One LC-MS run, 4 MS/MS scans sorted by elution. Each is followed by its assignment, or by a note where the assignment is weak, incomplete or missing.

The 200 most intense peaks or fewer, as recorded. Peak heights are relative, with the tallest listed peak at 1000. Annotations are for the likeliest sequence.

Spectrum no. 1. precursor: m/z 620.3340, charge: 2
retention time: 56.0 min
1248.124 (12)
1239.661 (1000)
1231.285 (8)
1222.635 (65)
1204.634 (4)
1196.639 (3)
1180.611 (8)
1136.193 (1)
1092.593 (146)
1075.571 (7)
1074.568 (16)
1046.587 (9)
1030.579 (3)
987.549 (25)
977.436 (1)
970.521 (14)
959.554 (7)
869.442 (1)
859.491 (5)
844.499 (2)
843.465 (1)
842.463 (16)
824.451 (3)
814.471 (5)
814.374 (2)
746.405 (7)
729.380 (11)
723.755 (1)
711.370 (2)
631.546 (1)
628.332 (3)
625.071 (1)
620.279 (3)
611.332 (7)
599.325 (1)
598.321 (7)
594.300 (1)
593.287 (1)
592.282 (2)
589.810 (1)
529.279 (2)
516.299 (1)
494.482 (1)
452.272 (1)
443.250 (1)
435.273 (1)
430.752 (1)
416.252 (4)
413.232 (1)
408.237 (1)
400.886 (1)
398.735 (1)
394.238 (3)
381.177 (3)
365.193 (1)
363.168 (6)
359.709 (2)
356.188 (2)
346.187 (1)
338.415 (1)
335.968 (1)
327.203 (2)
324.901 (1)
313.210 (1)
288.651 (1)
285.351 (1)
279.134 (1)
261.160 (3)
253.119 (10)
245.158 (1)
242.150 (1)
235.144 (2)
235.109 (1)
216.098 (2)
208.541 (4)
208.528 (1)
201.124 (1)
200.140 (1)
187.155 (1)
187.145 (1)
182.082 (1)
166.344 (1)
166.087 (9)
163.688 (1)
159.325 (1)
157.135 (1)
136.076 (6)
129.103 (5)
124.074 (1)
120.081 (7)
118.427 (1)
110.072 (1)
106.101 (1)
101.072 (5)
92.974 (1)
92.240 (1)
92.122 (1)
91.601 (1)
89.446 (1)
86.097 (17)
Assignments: L/I immonium (86.097), Q immonium (101.072), F immonium (120.081), y1 (166.087), y2-18 (235.109), y2 (253.119), b2 (313.210), y3-18 (363.168), b6-17^2 (365.193), y3 (381.177), b3-17 (443.250), b9-17^2 (529.279), precursor-18^2 (611.332), b5-17 (628.332), b6-17 (729.380), b6 (746.405), b7-17 (842.463), b7-17 M+1 (843.465), b7 (859.491), a8 (959.554), b8-17 (970.521), b8 (987.549), a9 (1046.587), b9 (1074.568), b9 M+1 (1075.571), precursor (1239.661)
Candidates, best first:
#1 RRFGQTIQSF: about even, 60%

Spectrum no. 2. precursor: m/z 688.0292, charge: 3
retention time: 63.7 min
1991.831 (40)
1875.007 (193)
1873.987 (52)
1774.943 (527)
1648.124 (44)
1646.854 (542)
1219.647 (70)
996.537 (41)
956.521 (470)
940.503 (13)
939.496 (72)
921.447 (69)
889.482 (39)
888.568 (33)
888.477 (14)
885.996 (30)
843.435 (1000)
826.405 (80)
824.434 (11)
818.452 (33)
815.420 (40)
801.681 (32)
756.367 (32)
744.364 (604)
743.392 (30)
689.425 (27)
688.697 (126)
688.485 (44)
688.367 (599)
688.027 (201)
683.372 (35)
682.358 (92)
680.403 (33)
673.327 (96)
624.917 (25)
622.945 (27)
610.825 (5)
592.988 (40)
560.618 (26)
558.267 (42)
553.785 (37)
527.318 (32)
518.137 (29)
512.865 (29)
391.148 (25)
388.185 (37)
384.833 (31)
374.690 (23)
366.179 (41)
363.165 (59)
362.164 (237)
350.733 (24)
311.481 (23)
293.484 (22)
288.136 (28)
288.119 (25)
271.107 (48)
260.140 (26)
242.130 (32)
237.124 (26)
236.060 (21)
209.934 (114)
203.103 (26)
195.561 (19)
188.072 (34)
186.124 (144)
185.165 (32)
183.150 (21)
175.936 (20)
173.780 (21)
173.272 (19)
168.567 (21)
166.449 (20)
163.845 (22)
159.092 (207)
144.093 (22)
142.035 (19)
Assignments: W immonium (159.092), int(GK) (186.124), a2 (260.140), int(SAE) (288.119), b2 (288.136), y4 (388.185), b10^2 (553.785), y6 (673.327), precursor-17^3 (682.358), precursor^3 (688.027), y7 (744.364), b7-18 (756.367), y16-17^2 (815.420), y8-17 (826.405), y8 (843.435), b8 (921.447), y9-17 (939.496), y9-17 M+1 (940.503), y9 (956.521), b11 (1219.647), y16 (1646.854), y17 (1774.943)
Candidates, best first:
#1 WTKSAEAFGKIVAERPGTN: highly likely, 90%

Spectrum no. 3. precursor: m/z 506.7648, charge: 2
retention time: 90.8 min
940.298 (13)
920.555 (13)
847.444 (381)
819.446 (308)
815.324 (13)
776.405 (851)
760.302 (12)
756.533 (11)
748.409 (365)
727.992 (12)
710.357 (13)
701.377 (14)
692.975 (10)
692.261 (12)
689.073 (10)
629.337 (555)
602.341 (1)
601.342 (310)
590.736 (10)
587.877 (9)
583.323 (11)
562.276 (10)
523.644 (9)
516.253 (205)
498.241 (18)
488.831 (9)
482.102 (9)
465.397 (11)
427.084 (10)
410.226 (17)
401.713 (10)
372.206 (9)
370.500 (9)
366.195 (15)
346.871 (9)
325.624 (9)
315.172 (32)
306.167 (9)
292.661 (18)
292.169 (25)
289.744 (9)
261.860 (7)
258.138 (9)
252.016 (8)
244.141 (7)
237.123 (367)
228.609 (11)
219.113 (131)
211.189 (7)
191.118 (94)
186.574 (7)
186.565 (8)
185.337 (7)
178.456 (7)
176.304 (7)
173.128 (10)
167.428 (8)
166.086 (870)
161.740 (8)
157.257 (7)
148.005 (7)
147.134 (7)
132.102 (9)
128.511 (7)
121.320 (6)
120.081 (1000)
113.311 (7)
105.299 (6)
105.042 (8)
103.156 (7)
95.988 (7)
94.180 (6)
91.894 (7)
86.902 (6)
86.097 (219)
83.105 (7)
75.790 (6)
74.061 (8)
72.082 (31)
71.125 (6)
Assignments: L/I immonium (86.097), F immonium (120.081), y1 (166.086), y2-18 (219.113), y2 (237.123), b2 (244.141), b6-18^2 (306.167), b5 (516.253), a6 (601.342), a6 M+1 (602.341), b6 (629.337), a7 (748.409), b7 (776.405), a8 (819.446), b8 (847.444)
Candidates, best first:
#1 SRANSLFAF: almost certain, 99%

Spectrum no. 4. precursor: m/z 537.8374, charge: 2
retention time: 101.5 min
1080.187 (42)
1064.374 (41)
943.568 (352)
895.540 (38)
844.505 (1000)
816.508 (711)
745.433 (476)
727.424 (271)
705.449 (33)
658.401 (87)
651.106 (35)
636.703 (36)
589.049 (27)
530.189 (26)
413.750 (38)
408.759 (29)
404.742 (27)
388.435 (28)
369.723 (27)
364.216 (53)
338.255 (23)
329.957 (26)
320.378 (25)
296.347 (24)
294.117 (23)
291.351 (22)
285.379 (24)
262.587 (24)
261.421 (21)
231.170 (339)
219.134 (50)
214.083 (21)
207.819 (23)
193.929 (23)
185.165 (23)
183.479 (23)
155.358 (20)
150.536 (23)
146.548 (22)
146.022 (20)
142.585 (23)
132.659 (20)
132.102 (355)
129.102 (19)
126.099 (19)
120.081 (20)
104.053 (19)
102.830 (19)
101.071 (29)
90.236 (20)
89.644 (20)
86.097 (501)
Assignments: L/I immonium (86.097), Q immonium (101.071), F immonium (120.081), y1 (132.102), y2 (231.170), b6-18^2 (364.216), b7-18^2 (413.750), b5 (658.401), b6-18 (727.424), b6 (745.433), a7 (816.508), b7 (844.505), b8 (943.568)
Candidates, best first:
#1 FRLLQSVVI: almost certain, 98%

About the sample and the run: The sample analysed here came from Homo sapiens. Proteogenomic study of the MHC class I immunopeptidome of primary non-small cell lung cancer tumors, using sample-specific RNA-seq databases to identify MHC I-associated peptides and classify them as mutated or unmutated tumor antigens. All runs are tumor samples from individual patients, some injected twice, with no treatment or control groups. Conditions of this sample: material: lung tumor tissue; clinical group: non-small cell lung carcinoma; extract: MHC class I immunoprecipitation (W6/32), eluted peptides. No enzymatic digestion preceded the measurement of these peptides. These spectra were measured on orbitrap.